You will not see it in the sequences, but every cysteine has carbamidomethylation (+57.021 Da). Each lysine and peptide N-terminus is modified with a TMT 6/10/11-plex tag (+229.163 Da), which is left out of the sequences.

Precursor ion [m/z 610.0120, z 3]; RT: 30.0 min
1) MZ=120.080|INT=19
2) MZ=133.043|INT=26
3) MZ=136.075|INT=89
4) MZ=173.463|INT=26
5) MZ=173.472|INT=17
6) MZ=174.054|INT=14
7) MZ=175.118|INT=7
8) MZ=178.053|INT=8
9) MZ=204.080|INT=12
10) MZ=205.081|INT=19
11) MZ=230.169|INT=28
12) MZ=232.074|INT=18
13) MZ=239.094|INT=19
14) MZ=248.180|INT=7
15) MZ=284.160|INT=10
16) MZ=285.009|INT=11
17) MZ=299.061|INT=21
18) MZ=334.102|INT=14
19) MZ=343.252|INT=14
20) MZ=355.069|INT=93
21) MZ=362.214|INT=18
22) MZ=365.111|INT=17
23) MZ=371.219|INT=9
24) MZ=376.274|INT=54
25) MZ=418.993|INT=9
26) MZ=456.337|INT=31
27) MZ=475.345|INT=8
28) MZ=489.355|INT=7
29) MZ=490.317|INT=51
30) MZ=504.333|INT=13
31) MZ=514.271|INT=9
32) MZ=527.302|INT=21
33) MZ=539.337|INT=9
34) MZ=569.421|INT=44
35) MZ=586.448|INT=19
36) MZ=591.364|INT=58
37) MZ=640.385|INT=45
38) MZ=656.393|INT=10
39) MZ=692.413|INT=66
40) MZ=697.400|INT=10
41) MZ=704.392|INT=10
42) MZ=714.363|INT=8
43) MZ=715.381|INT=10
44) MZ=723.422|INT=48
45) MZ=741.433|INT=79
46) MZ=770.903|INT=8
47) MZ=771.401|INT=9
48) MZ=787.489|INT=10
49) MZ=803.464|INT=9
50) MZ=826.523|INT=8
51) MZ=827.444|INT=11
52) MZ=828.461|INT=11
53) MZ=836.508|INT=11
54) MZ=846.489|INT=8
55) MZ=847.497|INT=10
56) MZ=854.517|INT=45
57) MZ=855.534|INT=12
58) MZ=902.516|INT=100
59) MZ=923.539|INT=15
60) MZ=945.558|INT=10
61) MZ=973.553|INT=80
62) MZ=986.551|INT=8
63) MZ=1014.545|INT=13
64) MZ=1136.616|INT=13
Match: LIIW(+31.99)DAYTTNK [90%]
PTMs: dioxidation on W4; Chemical formula: C79[13C]8H136N16[15N]2O24; Monoisotopic mass: 1827.0184 Da; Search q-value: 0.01; Protein match: G protein beta subunit-like protein (CTHT_0026600, G0S6L1)
Annotated peaks: y1 at 376.274, y2 at 490.317, y3 at 591.364, y4 at 692.413, b1 at 343.252, b2 at 456.337, b3 at 569.421, b4 at 787.489, b5 at 902.516, b6 at 973.553, b7 at 1136.616, a6 at 945.558, immonium Y at 136.075, tag ion at 230.169

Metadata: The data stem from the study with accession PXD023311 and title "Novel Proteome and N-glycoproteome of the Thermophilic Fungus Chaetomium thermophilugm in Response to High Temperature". Organism(s): Thermochaetoides thermophila. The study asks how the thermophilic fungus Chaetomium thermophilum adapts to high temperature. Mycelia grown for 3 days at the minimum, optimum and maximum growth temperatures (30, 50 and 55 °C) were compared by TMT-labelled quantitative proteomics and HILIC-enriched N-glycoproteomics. Conditions of this sample: strain: CGMCC 3.17990; material: mycelium; medium: CCM medium; time: 3 days growth; temperature: 30, 50 and 55 °C mixed in one TMT set; fraction: 4. The digestion used trypsin. The measurements used Q Exactive Plus as the mass spectrometer and HCD for fragmentation.